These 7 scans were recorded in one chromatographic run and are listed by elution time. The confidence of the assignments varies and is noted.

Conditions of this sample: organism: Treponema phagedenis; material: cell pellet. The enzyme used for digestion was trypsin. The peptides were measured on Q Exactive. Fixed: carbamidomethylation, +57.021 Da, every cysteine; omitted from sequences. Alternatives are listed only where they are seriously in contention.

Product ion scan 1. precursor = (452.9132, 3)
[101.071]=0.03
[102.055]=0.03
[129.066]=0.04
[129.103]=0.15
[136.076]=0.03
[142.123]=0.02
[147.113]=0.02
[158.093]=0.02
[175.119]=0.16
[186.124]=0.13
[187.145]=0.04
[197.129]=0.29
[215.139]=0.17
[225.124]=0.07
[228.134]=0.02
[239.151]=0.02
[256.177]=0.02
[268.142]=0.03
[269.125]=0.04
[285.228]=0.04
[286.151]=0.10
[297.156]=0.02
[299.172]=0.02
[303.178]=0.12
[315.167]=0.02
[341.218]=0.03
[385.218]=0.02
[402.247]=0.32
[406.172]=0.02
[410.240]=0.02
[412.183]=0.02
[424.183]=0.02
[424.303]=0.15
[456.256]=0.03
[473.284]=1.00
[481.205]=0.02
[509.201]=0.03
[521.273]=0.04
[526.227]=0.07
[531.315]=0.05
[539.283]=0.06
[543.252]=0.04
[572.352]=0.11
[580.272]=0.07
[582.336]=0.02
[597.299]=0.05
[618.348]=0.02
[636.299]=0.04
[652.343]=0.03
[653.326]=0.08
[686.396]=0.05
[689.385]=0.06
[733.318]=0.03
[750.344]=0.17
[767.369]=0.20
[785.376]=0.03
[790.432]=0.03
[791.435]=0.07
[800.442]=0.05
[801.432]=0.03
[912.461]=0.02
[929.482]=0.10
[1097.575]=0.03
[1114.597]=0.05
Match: EIGKENNVAVQR - 99%
Modifications: none
Molecular formula: C56H97N19O20
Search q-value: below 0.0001
What each peak is:
[101.071]=0.03 <Imm-Q>
[102.055]=0.03 <a1>
[129.066]=0.04 <?>
[129.103]=0.15 <?>
[136.076]=0.03 <?>
[142.123]=0.02 <?>
[147.113]=0.02 <?>
[158.093]=0.02 <y1-NH3>
[175.119]=0.16 <y1>
[186.124]=0.13 <int GK>
[187.145]=0.04 <?>
[197.129]=0.29 <?>
[215.139]=0.17 <a2>
[225.124]=0.07 <b2-H2O>
[228.134]=0.02 <int VQ>
[239.151]=0.02 <?>
[256.177]=0.02 <?>
[268.142]=0.03 <?>
[269.125]=0.04 <?>
[285.228]=0.04 <?>
[286.151]=0.10 <y2-NH3>
[297.156]=0.02 <int GKE-H2O>
[299.172]=0.02 <int AVQ>
[303.178]=0.12 <y2>
[315.167]=0.02 <int GKE>
[341.218]=0.03 <?>
[385.218]=0.02 <y3-NH3>
[402.247]=0.32 <y3>
[406.172]=0.02 <?>
[410.240]=0.02 <b4-H2O>
[412.183]=0.02 <?>
[424.183]=0.02 <?>
[424.303]=0.15 <?>
[456.256]=0.03 <y4-NH3>
[473.284]=1.00 <y4>
[481.205]=0.02 <?>
[509.201]=0.03 <?>
[521.273]=0.04 <?>
[526.227]=0.07 <?>
[531.315]=0.05 <?>
[539.283]=0.06 <b5-H2O>
[543.252]=0.04 <?>
[572.352]=0.11 <y5>
[580.272]=0.07 <?>
[582.336]=0.02 <?>
[597.299]=0.05 <?>
[618.348]=0.02 <?>
[636.299]=0.04 <?>
[652.343]=0.03 <?>
[653.326]=0.08 <b6-H2O>
[686.396]=0.05 <y6>
[689.385]=0.06 <?>
[733.318]=0.03 <?>
[750.344]=0.17 <?>
[767.369]=0.20 <b7-H2O>
[785.376]=0.03 <b7>
[790.432]=0.03 <?>
[791.435]=0.07 <?>
[800.442]=0.05 <y7>
[801.432]=0.03 <?>
[912.461]=0.02 <y8-NH3>
[929.482]=0.10 <y8>
[1097.575]=0.03 <y10-NH3>
[1114.597]=0.05 <y10>
Likely also present: ITASPSTVK/2 at m/z 452.26, with 147.113 y1 | 531.315 y5 | 618.348 y6 | 689.385 y7 | 790.432 y8

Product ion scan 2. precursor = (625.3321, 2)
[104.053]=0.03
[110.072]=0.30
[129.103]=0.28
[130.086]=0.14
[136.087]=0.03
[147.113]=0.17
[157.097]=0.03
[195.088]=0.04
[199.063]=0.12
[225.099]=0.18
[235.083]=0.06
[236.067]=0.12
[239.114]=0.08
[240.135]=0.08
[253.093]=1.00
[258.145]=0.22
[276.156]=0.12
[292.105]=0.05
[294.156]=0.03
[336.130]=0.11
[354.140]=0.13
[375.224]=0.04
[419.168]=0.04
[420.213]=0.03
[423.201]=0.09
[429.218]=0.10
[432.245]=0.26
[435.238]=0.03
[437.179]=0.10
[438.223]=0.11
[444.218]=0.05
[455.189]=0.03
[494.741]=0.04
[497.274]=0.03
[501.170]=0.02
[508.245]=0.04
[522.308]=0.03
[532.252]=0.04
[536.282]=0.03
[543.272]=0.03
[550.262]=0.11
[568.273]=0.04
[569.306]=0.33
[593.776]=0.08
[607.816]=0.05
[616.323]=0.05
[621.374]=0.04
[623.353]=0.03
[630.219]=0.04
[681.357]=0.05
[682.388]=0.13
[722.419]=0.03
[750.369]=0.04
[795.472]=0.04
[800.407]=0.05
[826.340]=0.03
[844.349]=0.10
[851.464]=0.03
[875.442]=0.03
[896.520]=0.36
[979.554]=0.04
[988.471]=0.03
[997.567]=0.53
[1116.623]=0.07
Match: DHTTIIHGVEK - 99%
Modifications: none
Molecular formula: C54H88N16O18
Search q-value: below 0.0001
What each peak is:
[104.053]=0.03 <?>
[110.072]=0.30 <Imm-H>
[129.103]=0.28 <y1-H2O>
[130.086]=0.14 <y1-NH3>
[136.087]=0.03 <?>
[147.113]=0.17 <y1>
[157.097]=0.03 <int GV>
[195.088]=0.04 <int HG>
[199.063]=0.12 <?>
[225.099]=0.18 <a2>
[235.083]=0.06 <b2-H2O>
[236.067]=0.12 <?>
[239.114]=0.08 <int HT>
[240.135]=0.08 <?>
[253.093]=1.00 <b2>
[258.145]=0.22 <y2-H2O>
[276.156]=0.12 <y2>
[292.105]=0.05 <?>
[294.156]=0.03 <int HGV>
[336.130]=0.11 <b3-H2O>
[354.140]=0.13 <b3>
[375.224]=0.04 <y3>
[419.168]=0.04 <?>
[420.213]=0.03 <?>
[423.201]=0.09 <int HGVE>
[429.218]=0.10 <b8-H2O 2+>
[432.245]=0.26 <y4>
[435.238]=0.03 <?>
[437.179]=0.10 <b4-H2O>
[438.223]=0.11 <b8 2+>
[444.218]=0.05 <?>
[455.189]=0.03 <b4>
[494.741]=0.04 <?>
[497.274]=0.03 <?>
[501.170]=0.02 <?>
[508.245]=0.04 <?>
[522.308]=0.03 <?>
[532.252]=0.04 <?>
[536.282]=0.03 <?>
[543.272]=0.03 <b10-H2O 2+>
[550.262]=0.11 <b5-H2O>
[568.273]=0.04 <b5>
[569.306]=0.33 <y5>
[593.776]=0.08 <?>
[607.816]=0.05 <?>
[616.323]=0.05 <p-H2O 2+>
[621.374]=0.04 <?>
[623.353]=0.03 <?>
[630.219]=0.04 <?>
[681.357]=0.05 <b6>
[682.388]=0.13 <y6>
[722.419]=0.03 <?>
[750.369]=0.04 <?>
[795.472]=0.04 <y7>
[800.407]=0.05 <b7-H2O>
[826.340]=0.03 <?>
[844.349]=0.10 <?>
[851.464]=0.03 <?>
[875.442]=0.03 <b8>
[896.520]=0.36 <y8>
[979.554]=0.04 <y9-H2O>
[988.471]=0.03 <?>
[997.567]=0.53 <y9>
[1116.623]=0.07 <y10-H2O>
Likely also present: M(ox)DTHEITMEK/2 at m/z 625.77, with 508.245 y4 | 630.219 b5 | 750.369 y6 | 844.349 b7 | 988.471 y8

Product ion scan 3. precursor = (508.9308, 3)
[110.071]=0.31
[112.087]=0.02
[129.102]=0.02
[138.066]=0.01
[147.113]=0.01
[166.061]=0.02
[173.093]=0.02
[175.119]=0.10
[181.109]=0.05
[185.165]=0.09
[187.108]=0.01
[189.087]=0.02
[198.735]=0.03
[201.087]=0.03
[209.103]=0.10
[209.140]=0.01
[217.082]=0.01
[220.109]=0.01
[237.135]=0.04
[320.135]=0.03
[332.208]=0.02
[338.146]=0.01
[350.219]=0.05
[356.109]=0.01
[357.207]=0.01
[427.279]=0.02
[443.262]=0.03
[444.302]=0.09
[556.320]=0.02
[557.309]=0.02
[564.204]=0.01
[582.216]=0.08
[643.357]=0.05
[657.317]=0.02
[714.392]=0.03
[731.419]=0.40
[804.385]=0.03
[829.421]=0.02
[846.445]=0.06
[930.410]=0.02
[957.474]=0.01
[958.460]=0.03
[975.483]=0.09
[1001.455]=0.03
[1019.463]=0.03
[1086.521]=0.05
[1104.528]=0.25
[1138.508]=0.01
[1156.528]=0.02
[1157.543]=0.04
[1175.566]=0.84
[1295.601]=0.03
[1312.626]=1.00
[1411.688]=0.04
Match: IVHAEEDASEIRR - 99%
Modifications: none
Molecular formula: C63H105N21O23
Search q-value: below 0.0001
What each peak is:
[110.071]=0.31 <Imm-H>
[112.087]=0.02 <Imm-R-NH3>
[129.102]=0.02 <?>
[138.066]=0.01 <?>
[147.113]=0.01 <?>
[166.061]=0.02 <?>
[173.093]=0.02 <int AE-CO>
[175.119]=0.10 <y1>
[181.109]=0.05 <int HA-CO>
[185.165]=0.09 <a2>
[187.108]=0.01 <?>
[189.087]=0.02 <int SE-CO>
[198.735]=0.03 <?>
[201.087]=0.03 <int AE>
[209.103]=0.10 <int HA>
[209.140]=0.01 <int VH-CO>
[217.082]=0.01 <int SE>
[220.109]=0.01 <?>
[237.135]=0.04 <int VH>
[320.135]=0.03 <int HAE-H2O>
[332.208]=0.02 <b3-H2O>
[338.146]=0.01 <int HAE>
[350.219]=0.05 <b3>
[356.109]=0.01 <?>
[357.207]=0.01 <y6-H2O 2+>
[427.279]=0.02 <y3-NH3>
[443.262]=0.03 <?>
[444.302]=0.09 <y3>
[556.320]=0.02 <y4-NH3>
[557.309]=0.02 <?>
[564.204]=0.01 <?>
[582.216]=0.08 <?>
[643.357]=0.05 <y5-NH3>
[657.317]=0.02 <?>
[714.392]=0.03 <y6-NH3>
[731.419]=0.40 <y6>
[804.385]=0.03 <?>
[829.421]=0.02 <y7-NH3>
[846.445]=0.06 <y7>
[930.410]=0.02 <?>
[957.474]=0.01 <y8-H2O>
[958.460]=0.03 <y8-NH3>
[975.483]=0.09 <y8>
[1001.455]=0.03 <?>
[1019.463]=0.03 <?>
[1086.521]=0.05 <y9-H2O>
[1104.528]=0.25 <y9>
[1138.508]=0.01 <?>
[1156.528]=0.02 <?>
[1157.543]=0.04 <?>
[1175.566]=0.84 <y10>
[1295.601]=0.03 <y11-NH3>
[1312.626]=1.00 <y11>
[1411.688]=0.04 <y12>

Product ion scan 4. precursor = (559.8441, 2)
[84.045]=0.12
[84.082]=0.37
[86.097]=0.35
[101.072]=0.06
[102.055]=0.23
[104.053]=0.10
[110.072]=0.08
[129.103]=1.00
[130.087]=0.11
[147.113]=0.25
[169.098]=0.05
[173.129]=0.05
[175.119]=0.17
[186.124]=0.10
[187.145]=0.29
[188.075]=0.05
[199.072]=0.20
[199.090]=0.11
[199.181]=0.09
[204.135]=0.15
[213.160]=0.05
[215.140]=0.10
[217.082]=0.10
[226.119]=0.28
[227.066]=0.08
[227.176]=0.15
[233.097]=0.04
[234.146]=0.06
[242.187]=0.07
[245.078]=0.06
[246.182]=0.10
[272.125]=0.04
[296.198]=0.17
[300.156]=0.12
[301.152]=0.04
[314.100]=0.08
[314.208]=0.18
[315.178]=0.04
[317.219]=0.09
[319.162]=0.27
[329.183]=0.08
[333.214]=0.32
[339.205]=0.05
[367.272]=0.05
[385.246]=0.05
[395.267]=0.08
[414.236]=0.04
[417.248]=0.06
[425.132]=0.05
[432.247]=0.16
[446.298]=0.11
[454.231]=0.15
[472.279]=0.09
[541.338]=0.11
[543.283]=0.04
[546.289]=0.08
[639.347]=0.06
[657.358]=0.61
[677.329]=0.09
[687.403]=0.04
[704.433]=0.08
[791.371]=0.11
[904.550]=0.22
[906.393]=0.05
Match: TITVQVTTKK - 90%
Modifications: none
Molecular formula: C49H91N13O16
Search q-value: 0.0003
What each peak is:
[84.045]=0.12 <Imm-Q-NH3>
[84.082]=0.37 <Imm-K-NH3>
[86.097]=0.35 <Imm-L/I>
[101.072]=0.06 <Imm-Q>
[102.055]=0.23 <?>
[104.053]=0.10 <?>
[110.072]=0.08 <?>
[129.103]=1.00 <y1-H2O>
[130.087]=0.11 <y1-NH3>
[147.113]=0.25 <y1>
[169.098]=0.05 <?>
[173.129]=0.05 <?>
[175.119]=0.17 <?>
[186.124]=0.10 <?>
[187.145]=0.29 <a2>
[188.075]=0.05 <?>
[199.072]=0.20 <?>
[199.090]=0.11 <?>
[199.181]=0.09 <?>
[204.135]=0.15 <?>
[213.160]=0.05 <?>
[215.140]=0.10 <b2>
[217.082]=0.10 <?>
[226.119]=0.28 <?>
[227.066]=0.08 <?>
[227.176]=0.15 <?>
[233.097]=0.04 <?>
[234.146]=0.06 <?>
[242.187]=0.07 <?>
[245.078]=0.06 <?>
[246.182]=0.10 <?>
[272.125]=0.04 <?>
[296.198]=0.17 <?>
[300.156]=0.12 <?>
[301.152]=0.04 <?>
[314.100]=0.08 <?>
[314.208]=0.18 <?>
[315.178]=0.04 <?>
[317.219]=0.09 <?>
[319.162]=0.27 <?>
[329.183]=0.08 <?>
[333.214]=0.32 <?>
[339.205]=0.05 <?>
[367.272]=0.05 <?>
[385.246]=0.05 <?>
[395.267]=0.08 <?>
[414.236]=0.04 <?>
[417.248]=0.06 <?>
[425.132]=0.05 <?>
[432.247]=0.16 <?>
[446.298]=0.11 <?>
[454.231]=0.15 <?>
[472.279]=0.09 <?>
[541.338]=0.11 <?>
[543.283]=0.04 <?>
[546.289]=0.08 <?>
[639.347]=0.06 <?>
[657.358]=0.61 <?>
[677.329]=0.09 <?>
[687.403]=0.04 <y6-NH3>
[704.433]=0.08 <y6>
[791.371]=0.11 <?>
[904.550]=0.22 <y8>
[906.393]=0.05 <?>

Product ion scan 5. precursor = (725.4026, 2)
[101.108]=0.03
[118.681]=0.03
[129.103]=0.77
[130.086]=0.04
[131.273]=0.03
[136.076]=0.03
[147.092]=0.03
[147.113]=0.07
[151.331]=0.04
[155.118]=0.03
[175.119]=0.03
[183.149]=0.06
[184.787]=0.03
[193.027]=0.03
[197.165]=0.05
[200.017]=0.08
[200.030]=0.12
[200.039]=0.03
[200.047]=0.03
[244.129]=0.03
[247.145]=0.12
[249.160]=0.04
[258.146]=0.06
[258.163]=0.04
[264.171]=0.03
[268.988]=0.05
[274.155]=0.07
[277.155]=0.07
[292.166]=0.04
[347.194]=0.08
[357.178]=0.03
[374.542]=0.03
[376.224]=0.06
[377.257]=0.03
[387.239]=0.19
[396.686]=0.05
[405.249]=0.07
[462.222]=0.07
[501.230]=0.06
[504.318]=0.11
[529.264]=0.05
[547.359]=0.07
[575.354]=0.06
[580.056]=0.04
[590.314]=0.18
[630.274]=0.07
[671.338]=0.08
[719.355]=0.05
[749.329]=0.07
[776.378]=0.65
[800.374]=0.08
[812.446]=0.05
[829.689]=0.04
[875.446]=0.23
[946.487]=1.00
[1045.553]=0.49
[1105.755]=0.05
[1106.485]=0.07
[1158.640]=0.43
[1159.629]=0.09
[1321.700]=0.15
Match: KYLVAVGEKDAEK - 99%
Modifications: none
Molecular formula: C65H108N16O21
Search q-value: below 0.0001
What each peak is:
[101.108]=0.03 <a1>
[118.681]=0.03 <?>
[129.103]=0.77 <y1-H2O>
[130.086]=0.04 <y1-NH3>
[131.273]=0.03 <?>
[136.076]=0.03 <Imm-Y>
[147.092]=0.03 <?>
[147.113]=0.07 <y1>
[151.331]=0.04 <?>
[155.118]=0.03 <?>
[175.119]=0.03 <?>
[183.149]=0.06 <?>
[184.787]=0.03 <?>
[193.027]=0.03 <?>
[197.165]=0.05 <?>
[200.017]=0.08 <?>
[200.030]=0.12 <?>
[200.039]=0.03 <?>
[200.047]=0.03 <?>
[244.129]=0.03 <int KD>
[247.145]=0.12 <?>
[249.160]=0.04 <int YL-CO>
[258.146]=0.06 <y2-H2O>
[258.163]=0.04 <?>
[264.171]=0.03 <a2>
[268.988]=0.05 <?>
[274.155]=0.07 <b2-H2O>
[277.155]=0.07 <int YL>
[292.166]=0.04 <b2>
[347.194]=0.08 <y3>
[357.178]=0.03 <int AVGE>
[374.542]=0.03 <?>
[376.224]=0.06 <int YLV>
[377.257]=0.03 <a3>
[387.239]=0.19 <b3-H2O>
[396.686]=0.05 <?>
[405.249]=0.07 <b3>
[462.222]=0.07 <y4>
[501.230]=0.06 <?>
[504.318]=0.11 <b4>
[529.264]=0.05 <?>
[547.359]=0.07 <a5>
[575.354]=0.06 <b5>
[580.056]=0.04 <?>
[590.314]=0.18 <y5>
[630.274]=0.07 <?>
[671.338]=0.08 <?>
[719.355]=0.05 <y6>
[749.329]=0.07 <?>
[776.378]=0.65 <y7>
[800.374]=0.08 <?>
[812.446]=0.05 <?>
[829.689]=0.04 <?>
[875.446]=0.23 <y8>
[946.487]=1.00 <y9>
[1045.553]=0.49 <y10>
[1105.755]=0.05 <?>
[1106.485]=0.07 <?>
[1158.640]=0.43 <y11>
[1159.629]=0.09 <?>
[1321.700]=0.15 <y12>

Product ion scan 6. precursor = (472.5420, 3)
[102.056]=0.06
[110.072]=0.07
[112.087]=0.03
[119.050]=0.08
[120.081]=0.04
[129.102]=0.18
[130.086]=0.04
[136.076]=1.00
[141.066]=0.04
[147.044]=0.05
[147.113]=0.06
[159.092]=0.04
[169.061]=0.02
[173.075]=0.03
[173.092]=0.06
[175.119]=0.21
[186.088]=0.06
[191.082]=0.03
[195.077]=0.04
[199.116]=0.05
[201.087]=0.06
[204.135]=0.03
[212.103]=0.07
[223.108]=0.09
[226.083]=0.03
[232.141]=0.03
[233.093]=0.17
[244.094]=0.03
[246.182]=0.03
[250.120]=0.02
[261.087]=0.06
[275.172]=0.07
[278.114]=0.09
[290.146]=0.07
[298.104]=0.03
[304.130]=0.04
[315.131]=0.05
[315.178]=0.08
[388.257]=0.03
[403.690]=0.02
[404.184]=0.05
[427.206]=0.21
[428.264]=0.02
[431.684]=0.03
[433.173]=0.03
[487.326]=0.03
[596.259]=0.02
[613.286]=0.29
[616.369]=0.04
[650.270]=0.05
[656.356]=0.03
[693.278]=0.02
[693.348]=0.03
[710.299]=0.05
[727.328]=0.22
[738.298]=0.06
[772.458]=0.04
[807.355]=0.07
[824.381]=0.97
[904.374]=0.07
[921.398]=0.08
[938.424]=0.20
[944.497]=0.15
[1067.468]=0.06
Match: YNAENPNWHDR - 99%
Modifications: none
Molecular formula: C61H82N20O20
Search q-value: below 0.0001
What each peak is:
[102.056]=0.06 <Imm-E>
[110.072]=0.07 <Imm-H>
[112.087]=0.03 <Imm-R-NH3>
[119.050]=0.08 <?>
[120.081]=0.04 <?>
[129.102]=0.18 <?>
[130.086]=0.04 <?>
[136.076]=1.00 <Imm-Y>
[141.066]=0.04 <?>
[147.044]=0.05 <?>
[147.113]=0.06 <?>
[159.092]=0.04 <Imm-W>
[169.061]=0.02 <?>
[173.075]=0.03 <?>
[173.092]=0.06 <int AE-CO>
[175.119]=0.21 <y1>
[186.088]=0.06 <int NA>
[191.082]=0.03 <?>
[195.077]=0.04 <?>
[199.116]=0.05 <?>
[201.087]=0.06 <int AE>
[204.135]=0.03 <?>
[212.103]=0.07 <int NP>
[223.108]=0.09 <?>
[226.083]=0.03 <int EN-H2O>
[232.141]=0.03 <?>
[233.093]=0.17 <?>
[244.094]=0.03 <int EN>
[246.182]=0.03 <?>
[250.120]=0.02 <a2>
[261.087]=0.06 <b2-NH3>
[275.172]=0.07 <?>
[278.114]=0.09 <b2>
[290.146]=0.07 <y2>
[298.104]=0.03 <?>
[304.130]=0.04 <?>
[315.131]=0.05 <int NAE>
[315.178]=0.08 <?>
[388.257]=0.03 <?>
[403.690]=0.02 <y6-H2O 2+>
[404.184]=0.05 <y6-NH3 2+>
[427.206]=0.21 <y3>
[428.264]=0.02 <?>
[431.684]=0.03 <?>
[433.173]=0.03 <?>
[487.326]=0.03 <?>
[596.259]=0.02 <y4-NH3>
[613.286]=0.29 <y4>
[616.369]=0.04 <?>
[650.270]=0.05 <int PNWHD>
[656.356]=0.03 <?>
[693.278]=0.02 <?>
[693.348]=0.03 <?>
[710.299]=0.05 <y5-NH3>
[727.328]=0.22 <y5>
[738.298]=0.06 <?>
[772.458]=0.04 <?>
[807.355]=0.07 <y6-NH3>
[824.381]=0.97 <y6>
[904.374]=0.07 <?>
[921.398]=0.08 <y7-NH3>
[938.424]=0.20 <y7>
[944.497]=0.15 <?>
[1067.468]=0.06 <y8>

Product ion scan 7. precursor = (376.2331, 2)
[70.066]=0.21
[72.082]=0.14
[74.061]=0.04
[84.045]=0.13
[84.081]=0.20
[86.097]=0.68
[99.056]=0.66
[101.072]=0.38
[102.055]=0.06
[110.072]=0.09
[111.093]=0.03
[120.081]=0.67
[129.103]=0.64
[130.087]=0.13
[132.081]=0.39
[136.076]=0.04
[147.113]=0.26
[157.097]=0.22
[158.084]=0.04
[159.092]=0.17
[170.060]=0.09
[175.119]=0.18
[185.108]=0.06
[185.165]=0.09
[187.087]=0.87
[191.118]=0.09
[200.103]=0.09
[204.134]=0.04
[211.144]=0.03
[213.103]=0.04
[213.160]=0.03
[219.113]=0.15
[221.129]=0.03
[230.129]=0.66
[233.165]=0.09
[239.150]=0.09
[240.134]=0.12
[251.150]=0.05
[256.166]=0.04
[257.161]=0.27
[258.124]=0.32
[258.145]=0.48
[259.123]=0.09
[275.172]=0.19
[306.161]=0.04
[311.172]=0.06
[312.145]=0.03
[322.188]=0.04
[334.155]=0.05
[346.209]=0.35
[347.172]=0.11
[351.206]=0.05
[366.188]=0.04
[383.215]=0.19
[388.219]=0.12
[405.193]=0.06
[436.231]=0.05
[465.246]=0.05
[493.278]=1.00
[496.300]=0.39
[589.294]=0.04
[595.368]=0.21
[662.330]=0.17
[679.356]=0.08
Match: VGIGHIR - 45%; or something unlisted - 55%
What each peak is:
[70.066]=0.21 <?>
[72.082]=0.14 <Imm-V>
[74.061]=0.04 <?>
[84.045]=0.13 <?>
[84.081]=0.20 <?>
[86.097]=0.68 <Imm-L/I>
[99.056]=0.66 <?>
[101.072]=0.38 <?>
[102.055]=0.06 <?>
[110.072]=0.09 <Imm-H>
[111.093]=0.03 <?>
[120.081]=0.67 <?>
[129.103]=0.64 <a2>
[130.087]=0.13 <?>
[132.081]=0.39 <?>
[136.076]=0.04 <?>
[147.113]=0.26 <?>
[157.097]=0.22 <b2>
[158.084]=0.04 <?>
[159.092]=0.17 <?>
[170.060]=0.09 <?>
[175.119]=0.18 <y1>
[185.108]=0.06 <?>
[185.165]=0.09 <?>
[187.087]=0.87 <?>
[191.118]=0.09 <?>
[200.103]=0.09 <?>
[204.134]=0.04 <?>
[211.144]=0.03 <?>
[213.103]=0.04 <?>
[213.160]=0.03 <?>
[219.113]=0.15 <?>
[221.129]=0.03 <?>
[230.129]=0.66 <?>
[233.165]=0.09 <?>
[239.150]=0.09 <?>
[240.134]=0.12 <?>
[251.150]=0.05 <?>
[256.166]=0.04 <?>
[257.161]=0.27 <?>
[258.124]=0.32 <?>
[258.145]=0.48 <?>
[259.123]=0.09 <?>
[275.172]=0.19 <?>
[306.161]=0.04 <?>
[311.172]=0.06 <?>
[312.145]=0.03 <?>
[322.188]=0.04 <?>
[334.155]=0.05 <?>
[346.209]=0.35 <?>
[347.172]=0.11 <?>
[351.206]=0.05 <?>
[366.188]=0.04 <?>
[383.215]=0.19 <?>
[388.219]=0.12 <?>
[405.193]=0.06 <?>
[436.231]=0.05 <?>
[465.246]=0.05 <?>
[493.278]=1.00 <?>
[496.300]=0.39 <?>
[589.294]=0.04 <?>
[595.368]=0.21 <y5>
[662.330]=0.17 <?>
[679.356]=0.08 <?>